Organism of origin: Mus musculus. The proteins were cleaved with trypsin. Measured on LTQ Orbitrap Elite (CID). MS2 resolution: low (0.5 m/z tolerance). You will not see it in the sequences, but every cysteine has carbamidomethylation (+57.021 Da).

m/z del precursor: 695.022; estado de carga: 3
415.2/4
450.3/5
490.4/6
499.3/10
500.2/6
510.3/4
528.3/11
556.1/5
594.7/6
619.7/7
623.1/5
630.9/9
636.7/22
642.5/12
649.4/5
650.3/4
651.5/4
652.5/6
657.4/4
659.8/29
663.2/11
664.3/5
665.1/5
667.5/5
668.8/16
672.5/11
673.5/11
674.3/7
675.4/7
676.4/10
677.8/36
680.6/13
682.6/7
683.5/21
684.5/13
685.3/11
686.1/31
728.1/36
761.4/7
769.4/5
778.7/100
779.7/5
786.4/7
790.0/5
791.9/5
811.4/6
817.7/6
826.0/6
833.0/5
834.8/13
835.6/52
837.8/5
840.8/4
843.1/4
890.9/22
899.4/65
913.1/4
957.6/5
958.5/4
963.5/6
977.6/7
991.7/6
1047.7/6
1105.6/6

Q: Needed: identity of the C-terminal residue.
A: Arginine [R].

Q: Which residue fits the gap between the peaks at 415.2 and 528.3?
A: The gap is 113.1, which matches leucine or isoleucine (L/I), residue mass 113.1.

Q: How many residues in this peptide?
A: 18 amino acid residues.

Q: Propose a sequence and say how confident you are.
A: TGQQLTSEQLPTKEGYFR (prob. 99%)

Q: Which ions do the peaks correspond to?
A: 415.2 is b4 | 499.3 is y8^2 | 510.3 is b5-H2O | 528.3 is b5 | 642.5 is y16^3 or b12^2 | 728.1 is y12^2 | 778.7 is y13^2 | 834.8 is y14^2 | 899.4 is y15^2 | 991.7 is y17^2

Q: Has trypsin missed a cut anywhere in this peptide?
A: 1 missed, following K13.